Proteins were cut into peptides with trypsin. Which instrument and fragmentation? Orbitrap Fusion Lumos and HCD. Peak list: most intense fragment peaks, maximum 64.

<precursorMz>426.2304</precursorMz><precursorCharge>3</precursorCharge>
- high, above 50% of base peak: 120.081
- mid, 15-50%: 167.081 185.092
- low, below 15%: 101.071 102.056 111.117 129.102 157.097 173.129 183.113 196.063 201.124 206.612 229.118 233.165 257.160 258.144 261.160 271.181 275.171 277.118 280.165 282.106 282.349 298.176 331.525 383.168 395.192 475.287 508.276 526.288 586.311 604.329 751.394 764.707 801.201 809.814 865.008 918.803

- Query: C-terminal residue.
  K = lysine.

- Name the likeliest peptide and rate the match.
  LDPSIFESLQK - 0.99

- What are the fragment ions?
  Q immonium (101.071) | E immonium (102.056) | F immonium (120.081) | y1-H2O (129.102) | int PS-CO (157.097) | int PS-H2O (167.081) | int PS (185.092) | a2 (201.124) | b2 (229.118) | int IF-CO (233.165) | y2-H2O (257.160) | y2-NH3 (258.144) | int IF (261.160) | y2 (275.171) | int FE (277.118) | a3 (298.176) | b4-H2O (395.192) | y4 (475.287) | b5-H2O (508.276) | b5 (526.288) | y5 (604.329) | y6 (751.394)

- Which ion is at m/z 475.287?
  The ion y4 accounts for m/z 475.287: the last 4 residues (SLQK), charge 1+.